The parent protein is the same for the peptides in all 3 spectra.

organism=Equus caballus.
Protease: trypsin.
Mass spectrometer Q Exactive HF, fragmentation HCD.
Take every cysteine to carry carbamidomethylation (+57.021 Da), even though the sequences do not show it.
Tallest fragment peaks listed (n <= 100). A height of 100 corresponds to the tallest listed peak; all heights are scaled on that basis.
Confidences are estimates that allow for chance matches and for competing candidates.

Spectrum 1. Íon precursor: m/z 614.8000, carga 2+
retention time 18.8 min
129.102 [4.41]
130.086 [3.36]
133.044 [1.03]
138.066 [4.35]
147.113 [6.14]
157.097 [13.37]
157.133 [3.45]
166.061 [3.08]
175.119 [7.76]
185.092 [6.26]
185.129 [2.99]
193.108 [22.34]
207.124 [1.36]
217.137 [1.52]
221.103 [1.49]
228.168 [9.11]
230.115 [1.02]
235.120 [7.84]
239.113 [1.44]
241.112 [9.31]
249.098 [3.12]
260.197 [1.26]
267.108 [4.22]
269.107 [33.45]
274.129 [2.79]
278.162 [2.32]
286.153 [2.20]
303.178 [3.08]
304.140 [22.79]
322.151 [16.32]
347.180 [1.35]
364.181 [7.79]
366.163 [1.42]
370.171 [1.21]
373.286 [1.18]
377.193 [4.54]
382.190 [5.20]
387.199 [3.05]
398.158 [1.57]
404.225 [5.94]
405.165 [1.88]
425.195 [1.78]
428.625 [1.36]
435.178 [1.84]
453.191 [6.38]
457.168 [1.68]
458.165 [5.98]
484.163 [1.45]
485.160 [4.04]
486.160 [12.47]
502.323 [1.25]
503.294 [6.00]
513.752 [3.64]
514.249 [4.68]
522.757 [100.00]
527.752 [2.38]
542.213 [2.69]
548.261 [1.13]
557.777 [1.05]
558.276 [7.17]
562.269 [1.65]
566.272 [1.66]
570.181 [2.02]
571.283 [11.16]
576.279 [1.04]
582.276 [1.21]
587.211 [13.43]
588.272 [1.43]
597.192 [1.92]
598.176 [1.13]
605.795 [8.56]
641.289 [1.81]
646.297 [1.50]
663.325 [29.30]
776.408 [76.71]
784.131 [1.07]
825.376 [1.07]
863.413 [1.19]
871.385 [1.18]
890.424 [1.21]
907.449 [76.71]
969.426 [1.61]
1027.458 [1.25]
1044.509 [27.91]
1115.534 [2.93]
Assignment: SPHMLCVTQR
Estimated probability: 99%
Assigned peaks: Imm-C(cam) at 133.044 | a2 at 157.097 | y1 at 175.119 | b2 at 185.092 | int(PH-CO) at 207.124 | int(TQ) at 230.115 | int(PH) at 235.120 | int(HM-CO) at 241.112 | int(HM) at 269.107 | y2-NH3 at 286.153 | y2 at 303.178 | b3-H2O at 304.140 | b3 at 322.151 | int(HML) at 382.190 | y3-NH3 at 387.199 | y3 at 404.225 | int(MLC) at 405.165 | a4 at 425.195 | b4-H2O at 435.178 | b4 at 453.191 | y4 at 503.294 | y8-H2O²⁺ at 513.752 | y8-NH3²⁺ at 514.249 | y8²⁺ at 522.757 | b5-H2O at 548.261 | b5 at 566.272 | y9²⁺ at 571.283 | p-H2O²⁺ at 605.795 | y5-NH3 at 646.297 | y5 at 663.325 | y6 at 776.408 | b7 at 825.376 | y7-NH3 at 890.424 | y7 at 907.449 | y8 at 1044.509

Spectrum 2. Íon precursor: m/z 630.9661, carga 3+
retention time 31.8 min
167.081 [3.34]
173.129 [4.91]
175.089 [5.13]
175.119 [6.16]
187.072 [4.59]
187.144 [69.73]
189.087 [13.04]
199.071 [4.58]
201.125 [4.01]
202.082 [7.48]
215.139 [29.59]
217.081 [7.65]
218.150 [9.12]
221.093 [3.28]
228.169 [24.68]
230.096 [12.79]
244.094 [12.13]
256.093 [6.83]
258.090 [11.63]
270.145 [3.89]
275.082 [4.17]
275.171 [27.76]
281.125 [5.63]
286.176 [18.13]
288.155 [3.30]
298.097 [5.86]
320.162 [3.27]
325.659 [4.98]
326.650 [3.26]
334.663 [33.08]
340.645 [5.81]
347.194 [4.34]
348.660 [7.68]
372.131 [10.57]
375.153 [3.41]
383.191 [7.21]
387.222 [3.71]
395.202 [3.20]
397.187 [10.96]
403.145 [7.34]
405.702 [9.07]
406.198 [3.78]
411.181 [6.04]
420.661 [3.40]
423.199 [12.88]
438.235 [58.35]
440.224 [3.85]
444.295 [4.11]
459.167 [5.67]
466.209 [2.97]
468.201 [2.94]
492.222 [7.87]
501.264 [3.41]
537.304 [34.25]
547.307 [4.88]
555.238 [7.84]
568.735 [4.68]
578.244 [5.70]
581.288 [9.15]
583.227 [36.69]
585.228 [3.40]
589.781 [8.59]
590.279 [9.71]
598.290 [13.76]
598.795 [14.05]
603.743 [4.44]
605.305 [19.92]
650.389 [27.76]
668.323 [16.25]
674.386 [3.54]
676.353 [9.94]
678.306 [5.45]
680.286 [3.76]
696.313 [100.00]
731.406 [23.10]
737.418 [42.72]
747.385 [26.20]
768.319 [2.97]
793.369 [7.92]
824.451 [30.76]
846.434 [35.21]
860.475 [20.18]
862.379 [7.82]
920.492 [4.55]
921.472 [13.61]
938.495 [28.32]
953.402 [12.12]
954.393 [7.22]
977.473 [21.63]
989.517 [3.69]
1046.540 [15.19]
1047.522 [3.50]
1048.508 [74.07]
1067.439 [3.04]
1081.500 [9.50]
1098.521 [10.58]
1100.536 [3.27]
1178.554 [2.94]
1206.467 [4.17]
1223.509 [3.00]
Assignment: DGIHCLPCNSSLVYGAK
Estimated probability: 99%
Assigned peaks: y2-NH3 at 201.125 | int(NS) at 202.082 | y2 at 218.150 | int(YG) at 221.093 | int(PC-CO) at 230.096 | int(PC) at 258.090 | int(SSL-H2O) at 270.145 | int(CN) at 275.082 | y3 at 275.171 | int(SSL) at 288.155 | int(HC) at 298.097 | int(VYG) at 320.162 | b6²⁺ at 348.660 | int(PCN) at 372.131 | int(SSLV) at 387.222 | a4 at 395.202 | b7²⁺ at 397.187 | int(IHC) at 411.181 | b4 at 423.199 | y4 at 438.235 | int(PCNS) at 459.167 | b8-H2O²⁺ at 468.201 | y5 at 537.304 | a5 at 555.238 | b10-H2O²⁺ at 568.735 | b5 at 583.227 | y11-NH3²⁺ at 589.781 | y11-NH3²⁺+i at 590.279 | y11²⁺ at 598.290 | y11²⁺+i at 598.795 | y6 at 650.389 | a6 at 668.323 | b6-H2O at 678.306 | b6 at 696.313 | y7 at 737.418 | b7 at 793.369 | y8 at 824.451 | y9-H2O at 920.492 | y9-NH3 at 921.472 | y9 at 938.495 | b8 at 953.402 | b9 at 1067.439 | y10-NH3 at 1081.500 | y10 at 1098.521 | y11-NH3 at 1178.554
Likely interfering peptide: DTGELAESLAEK [z=2] - b2 at 217.081 | y3 at 347.194 | b4 at 403.145 | y5 at 547.307 | y6 at 676.353 | y7 at 747.385 | y8 at 860.475 | y9 at 989.517 | y10 at 1046.540

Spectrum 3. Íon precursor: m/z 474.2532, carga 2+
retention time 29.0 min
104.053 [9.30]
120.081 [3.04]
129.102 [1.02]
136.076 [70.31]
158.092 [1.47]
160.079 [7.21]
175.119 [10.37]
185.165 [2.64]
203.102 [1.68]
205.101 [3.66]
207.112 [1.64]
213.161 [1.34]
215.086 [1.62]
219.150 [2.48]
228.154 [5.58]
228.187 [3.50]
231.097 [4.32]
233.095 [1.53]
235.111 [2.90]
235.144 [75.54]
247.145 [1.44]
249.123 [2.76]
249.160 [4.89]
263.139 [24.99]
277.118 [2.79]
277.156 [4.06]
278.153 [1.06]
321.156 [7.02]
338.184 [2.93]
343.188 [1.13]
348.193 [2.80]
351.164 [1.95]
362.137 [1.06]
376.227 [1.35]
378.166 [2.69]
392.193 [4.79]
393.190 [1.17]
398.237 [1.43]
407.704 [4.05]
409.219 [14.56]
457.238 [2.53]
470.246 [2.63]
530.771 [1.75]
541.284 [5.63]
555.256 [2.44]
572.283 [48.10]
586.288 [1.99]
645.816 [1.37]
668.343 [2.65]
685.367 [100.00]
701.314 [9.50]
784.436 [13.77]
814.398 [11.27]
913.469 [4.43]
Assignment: YVIYAYR
Estimated probability: 99%
Assigned peaks: Imm-Y at 136.076 | y1-NH3 at 158.092 | y1 at 175.119 | int(VI-CO) at 185.165 | int(VI) at 213.161 | a2 at 235.144 | int(IY-CO) at 249.160 | b2 at 263.139 | int(IY) at 277.156 | y2-NH3 at 321.156 | y2 at 338.184 | y5²⁺ at 343.188 | int(IYA) at 348.193 | b3 at 376.227 | y3-NH3 at 392.193 | y3 at 409.219 | y4-NH3 at 555.256 | y4 at 572.283 | y5-NH3 at 668.343 | y5 at 685.367 | y6 at 784.436

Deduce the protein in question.
Zona pellucida binding protein (ZPBP, A0A3Q2GWC0).

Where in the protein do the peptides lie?
SPHMLCVTQR (213-222), YVIYAYR (291-297), DGIHCLPCNSSLVYGAK (464-480).

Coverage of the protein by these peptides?
34 of its 497 residues (7%).